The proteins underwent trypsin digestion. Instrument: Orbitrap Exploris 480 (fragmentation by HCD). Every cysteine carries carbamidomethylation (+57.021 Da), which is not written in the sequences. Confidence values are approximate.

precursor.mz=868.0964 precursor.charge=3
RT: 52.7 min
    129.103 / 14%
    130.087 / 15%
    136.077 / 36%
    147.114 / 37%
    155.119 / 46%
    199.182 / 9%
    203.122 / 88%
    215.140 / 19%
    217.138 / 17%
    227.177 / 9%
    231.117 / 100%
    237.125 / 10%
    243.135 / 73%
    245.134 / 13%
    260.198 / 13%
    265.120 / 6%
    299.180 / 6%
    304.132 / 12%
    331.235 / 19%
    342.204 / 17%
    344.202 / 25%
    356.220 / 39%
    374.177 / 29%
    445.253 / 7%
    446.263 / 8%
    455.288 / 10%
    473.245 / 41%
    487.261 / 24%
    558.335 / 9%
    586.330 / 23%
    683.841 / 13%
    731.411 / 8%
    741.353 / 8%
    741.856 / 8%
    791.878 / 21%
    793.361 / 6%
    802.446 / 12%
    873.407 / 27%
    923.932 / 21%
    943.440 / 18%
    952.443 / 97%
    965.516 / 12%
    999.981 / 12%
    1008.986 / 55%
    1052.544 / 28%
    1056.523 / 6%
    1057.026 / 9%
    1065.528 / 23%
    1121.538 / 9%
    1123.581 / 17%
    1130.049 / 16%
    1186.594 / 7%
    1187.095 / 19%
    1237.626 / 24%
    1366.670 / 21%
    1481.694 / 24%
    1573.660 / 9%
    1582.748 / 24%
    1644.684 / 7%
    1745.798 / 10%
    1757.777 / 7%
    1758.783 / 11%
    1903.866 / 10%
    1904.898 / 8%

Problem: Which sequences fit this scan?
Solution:
1. VMIELLGTYTDENASYAREDAIK (very high)

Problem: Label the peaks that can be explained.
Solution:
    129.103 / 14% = y1-H2O
    130.087 / 15% = y1-NH3
    136.077 / 36% = Imm-Y
    147.114 / 37% = y1
    155.119 / 46% = none
    199.182 / 9% = internal-LL-CO
    203.122 / 88% = a2
    215.140 / 19% = internal-IE-CO
    217.138 / 17% = internal-MI-CO
    227.177 / 9% = internal-LL
    231.117 / 100% = b2
    237.125 / 10% = internal-TY-CO
    243.135 / 73% = internal-IE
    245.134 / 13% = internal-MI
    260.198 / 13% = y2
    265.120 / 6% = internal-TY
    299.180 / 6% = none
    304.132 / 12% = none
    331.235 / 19% = y3
    342.204 / 17% = none
    344.202 / 25% = b3
    356.220 / 39% = internal-IEL
    374.177 / 29% = internal-MIE
    445.253 / 7% = a4
    446.263 / 8% = y4
    455.288 / 10% = none
    473.245 / 41% = b4
    487.261 / 24% = internal-MIEL
    558.335 / 9% = a5
    586.330 / 23% = b5
    683.841 / 13% = y12 2+
    731.411 / 8% = y6
    741.353 / 8% = y13 2+
    741.856 / 8% = y13 2+ isotope
    791.878 / 21% = y14 2+
    793.361 / 6% = none
    802.446 / 12% = y7
    873.407 / 27% = y15 2+
    923.932 / 21% = y16 2+
    943.440 / 18% = y17-H2O 2+
    952.443 / 97% = y17 2+
    965.516 / 12% = y8
    999.981 / 12% = y18-H2O 2+
    1008.986 / 55% = y18 2+
    1052.544 / 28% = y9
    1056.523 / 6% = y19-H2O 2+
    1057.026 / 9% = y19-H2O 2+ isotope
    1065.528 / 23% = y19 2+
    1121.538 / 9% = y20-NH3 2+
    1123.581 / 17% = y10
    1130.049 / 16% = y20 2+
    1186.594 / 7% = y21 2+
    1187.095 / 19% = none
    1237.626 / 24% = y11
    1366.670 / 21% = y12
    1481.694 / 24% = y13
    1573.660 / 9% = none
    1582.748 / 24% = y14
    1644.684 / 7% = none
    1745.798 / 10% = y15
    1757.777 / 7% = none
    1758.783 / 11% = none
    1903.866 / 10% = y17
    1904.898 / 8% = none

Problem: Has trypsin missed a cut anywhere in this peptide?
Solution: 1; cleavage was missed after R18.

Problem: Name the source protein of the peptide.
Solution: Eukaryotic translation initiation factor 3 subunit M (LOC113508254, A0A7E5X1G5), residues 185 to 207.